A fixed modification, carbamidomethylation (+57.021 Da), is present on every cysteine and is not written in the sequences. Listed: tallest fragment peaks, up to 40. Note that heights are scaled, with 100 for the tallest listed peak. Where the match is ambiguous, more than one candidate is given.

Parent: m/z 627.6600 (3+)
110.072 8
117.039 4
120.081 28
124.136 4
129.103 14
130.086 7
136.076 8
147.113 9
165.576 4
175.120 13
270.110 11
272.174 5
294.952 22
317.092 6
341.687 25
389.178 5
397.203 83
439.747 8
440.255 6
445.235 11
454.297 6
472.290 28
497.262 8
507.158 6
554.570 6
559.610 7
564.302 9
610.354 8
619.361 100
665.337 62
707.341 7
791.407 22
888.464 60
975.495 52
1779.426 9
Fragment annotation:
immonium H 110.072
immonium F 120.081
y1 175.120
internal PGD 270.110
b6^2 397.203
b7-NH3^2 445.235
y4 472.290
b8^2 497.262
y5 619.361
b5 665.337
y7 791.407
y8 888.464
y9 975.495
Sequences that fit:
  IEREHQISPGDFPSLR - probable
Theoretical neutral mass: 1879.9541 Da
Cleavages seen: 8 of 15
Precursor neutral mass: 1879.958 Da
Residues the ladder does not order: I1-H5, G10-D11, P13-L15

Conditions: Sample from Homo sapiens. Digest: trypsin. Tandem mass spectra were obtained by HCD.